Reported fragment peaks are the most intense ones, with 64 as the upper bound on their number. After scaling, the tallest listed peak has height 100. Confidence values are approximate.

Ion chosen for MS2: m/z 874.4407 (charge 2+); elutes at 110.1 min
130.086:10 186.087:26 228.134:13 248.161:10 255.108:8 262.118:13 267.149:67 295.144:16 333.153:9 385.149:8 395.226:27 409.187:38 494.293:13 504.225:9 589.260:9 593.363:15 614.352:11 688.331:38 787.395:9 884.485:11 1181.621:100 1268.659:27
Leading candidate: FFNASPAEYQVVFTK, firm, 99%
PTMs: none; Monoisotopic mass: 1746.8617 Da; Share of listed intensity explained: 91%; Source protein: Thioredoxin domain-containing protein (CHLRE_02g142351v5, A0A2K3E434); Taxon: Chlamydomonas reinhardtii; Observed mass: 1746.867 Da
Fragment assignments:
248.161  y2
395.226  y3
494.293  y4
593.363  y5
884.485  y7
1181.621  y10
1268.659  y11
295.144  b2
409.187  b3
130.086  y1-NH3
267.149  a2
186.087  int(NA)
228.134  int(QV)
262.118  int(FN)
333.153  int(FNA)
589.260  int(PAEYQ)
688.331  int(PAEYQV)

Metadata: organism=Chlamydomonas reinhardtii. Sample details: material: soluble secretome of mating gametes; extract: SDS-PAGE gel slice, tryptic digest. enzyme=trypsin. The measurements were made on Orbitrap Fusion.